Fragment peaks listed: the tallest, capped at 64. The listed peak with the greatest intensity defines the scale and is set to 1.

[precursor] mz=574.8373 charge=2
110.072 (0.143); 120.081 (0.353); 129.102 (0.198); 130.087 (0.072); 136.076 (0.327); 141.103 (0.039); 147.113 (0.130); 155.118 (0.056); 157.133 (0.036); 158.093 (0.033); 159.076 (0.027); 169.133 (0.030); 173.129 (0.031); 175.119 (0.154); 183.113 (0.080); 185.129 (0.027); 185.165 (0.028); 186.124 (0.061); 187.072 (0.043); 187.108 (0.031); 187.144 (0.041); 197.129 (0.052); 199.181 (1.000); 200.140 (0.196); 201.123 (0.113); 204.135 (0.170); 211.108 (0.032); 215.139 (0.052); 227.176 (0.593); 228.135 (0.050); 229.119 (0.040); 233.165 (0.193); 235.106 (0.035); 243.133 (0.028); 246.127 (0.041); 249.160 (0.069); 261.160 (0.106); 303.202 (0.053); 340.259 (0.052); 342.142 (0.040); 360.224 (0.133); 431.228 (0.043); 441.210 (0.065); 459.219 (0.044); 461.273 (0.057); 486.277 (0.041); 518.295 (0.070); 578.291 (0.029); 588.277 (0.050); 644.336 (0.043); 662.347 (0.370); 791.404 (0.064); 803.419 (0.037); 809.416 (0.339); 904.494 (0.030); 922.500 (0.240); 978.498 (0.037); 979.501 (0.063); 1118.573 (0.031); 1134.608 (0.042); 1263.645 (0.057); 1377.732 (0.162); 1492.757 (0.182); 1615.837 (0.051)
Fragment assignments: 147.113 -> y1 +K, 204.135 -> y2 +G, 303.202 -> y3 +V, 360.224 -> y4 +G, 461.273 -> y5 +T, 518.295 -> y6 +G, 662.347 -> y8 +SG, 809.416 -> y9 +F, 922.500 -> y10 +I, 227.176 -> b2 +LI, 340.259 -> b3 +I, 129.102 -> y1-H2O, 130.087 -> y1-NH3, 186.124 -> y2-H2O, 187.108 -> y2-NH3, 644.336 -> y8-H2O, 791.404 -> y9-H2O, 904.494 -> y10-H2O, 199.181 -> a2, 159.076 -> internal GT, 233.165 -> internal IF-CO, 235.106 -> internal FS, 261.160 -> internal IF, 120.081 -> imm(F)
Sequence: LIIFSGGTGVGK
Chance of being right: 0.85
Alternatives: ILIFSGGTGVGK (prob. 0.10)
Monoisotopic mass: 1147.6601 Da
Mass error: -0.1 ppm
Matched intensity: 62%
Cleavages seen: 9 of 11
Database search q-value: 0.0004

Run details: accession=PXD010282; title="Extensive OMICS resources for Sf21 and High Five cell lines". Species in the dataset: Spodoptera frugiperda and Trichoplusia ni. Experimental condition: strain: Sf21; material: cells; extract: tryptic peptides, high pH reversed-phase prefractionated; method: MaxQuant Andromeda peak list, HCD FTMS. Peptides were generated by digestion with trypsin. The peak lists were processed by MaxQuant, which moves fragments of known charge to their 1+ m/z.